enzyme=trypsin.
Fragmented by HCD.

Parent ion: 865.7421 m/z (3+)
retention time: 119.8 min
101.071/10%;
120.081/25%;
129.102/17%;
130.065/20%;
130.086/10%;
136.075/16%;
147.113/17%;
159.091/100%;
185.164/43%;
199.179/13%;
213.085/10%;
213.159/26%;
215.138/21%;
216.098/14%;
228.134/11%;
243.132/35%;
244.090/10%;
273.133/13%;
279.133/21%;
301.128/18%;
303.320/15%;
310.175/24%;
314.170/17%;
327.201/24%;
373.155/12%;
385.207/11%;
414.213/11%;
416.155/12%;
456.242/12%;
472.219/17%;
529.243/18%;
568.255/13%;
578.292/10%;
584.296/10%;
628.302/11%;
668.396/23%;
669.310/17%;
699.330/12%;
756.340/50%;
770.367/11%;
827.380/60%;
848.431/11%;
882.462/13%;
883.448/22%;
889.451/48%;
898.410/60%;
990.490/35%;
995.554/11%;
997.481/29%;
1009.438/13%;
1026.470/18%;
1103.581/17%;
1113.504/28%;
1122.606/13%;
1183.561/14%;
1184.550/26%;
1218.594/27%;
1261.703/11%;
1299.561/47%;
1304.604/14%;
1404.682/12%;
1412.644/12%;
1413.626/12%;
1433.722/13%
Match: LEAAAQDAINWLDASQAASTEEYK
Certainty: 99%
Mods: none
Chemical formula: C112H171N29O42
Monoisotopic mass: 2594.2136 Da
Backbone bonds with an ion: 21 of 23
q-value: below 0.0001
Precursor neutral mass: 2594.204 Da
Order not fixed by the main ion series: L1-E2
Marked peaks:
101.071 → immonium Q
129.102 → y1-H2O
130.086 → y1-NH3
136.075 → immonium Y
147.113 → y1
159.091 → immonium W
215.138 → a2
216.098 → SQ internal
228.134 → IN internal
243.132 → b2
244.090 → QD internal
273.133 → NW-CO internal
301.128 → NW internal
310.175 → y2
314.170 → b3
385.207 → b4
414.213 → INW internal
456.242 → b5
529.243 → NWLD internal
568.255 → y4
584.296 → b6
669.310 → y5
699.330 → b7
756.340 → y6
770.367 → b8
827.380 → y7
883.448 → b9
898.410 → y8
997.481 → b10
1009.438 → y9-NH3
1026.470 → y9
1113.504 → y10
1183.561 → b11
1184.550 → y11
1299.561 → y12
1412.644 → y13